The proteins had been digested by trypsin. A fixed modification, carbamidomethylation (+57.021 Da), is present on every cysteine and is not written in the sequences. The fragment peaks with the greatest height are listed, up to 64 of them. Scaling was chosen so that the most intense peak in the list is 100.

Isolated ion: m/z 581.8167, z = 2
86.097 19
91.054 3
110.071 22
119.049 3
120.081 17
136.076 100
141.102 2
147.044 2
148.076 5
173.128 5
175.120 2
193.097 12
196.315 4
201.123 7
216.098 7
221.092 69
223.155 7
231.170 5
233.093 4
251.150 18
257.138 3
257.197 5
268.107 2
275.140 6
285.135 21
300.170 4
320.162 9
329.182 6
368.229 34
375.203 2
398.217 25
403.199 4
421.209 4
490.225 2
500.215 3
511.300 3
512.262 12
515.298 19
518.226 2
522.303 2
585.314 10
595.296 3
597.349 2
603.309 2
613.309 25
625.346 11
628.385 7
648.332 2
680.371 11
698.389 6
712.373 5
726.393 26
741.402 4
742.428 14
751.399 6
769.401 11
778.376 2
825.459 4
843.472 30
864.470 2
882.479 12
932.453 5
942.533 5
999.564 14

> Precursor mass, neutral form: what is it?
M = (m/z − 1.00728) × 2 = 1161.619 Da.

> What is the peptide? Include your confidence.
YGVTNLFHIV - very strong

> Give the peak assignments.
  86.10 immonium L/I
  110.07 immonium H
  120.08 immonium F
  136.08 immonium Y
  173.13 internal VT-CO
  193.10 a2
  201.12 internal VT
  216.10 internal TN
  221.09 b2
  223.16 internal HI-CO
  231.17 y2
  251.15 internal HI
  257.14 internal FH-CO
  285.14 internal FH
  320.16 b3
  329.18 internal TNL
  368.23 y3
  375.20 internal NLF
  398.22 internal LFH
  403.20 b4-H2O
  421.21 b4
  511.30 internal LFHI
  512.26 internal NLFH
  515.30 y4
  518.23 b5-NH3
  628.39 y5
  648.33 b6
  742.43 y6
  778.38 b7-NH3
  825.46 y7-H2O
  843.47 y7
  932.45 b8
  942.53 y8
  999.56 y9

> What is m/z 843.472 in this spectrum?
m/z 843.472: y7, the last 7 residues (TNLFHIV), charge 1+.

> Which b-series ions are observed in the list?
b2, b3, b4, b6 and b8.

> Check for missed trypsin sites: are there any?
No, none.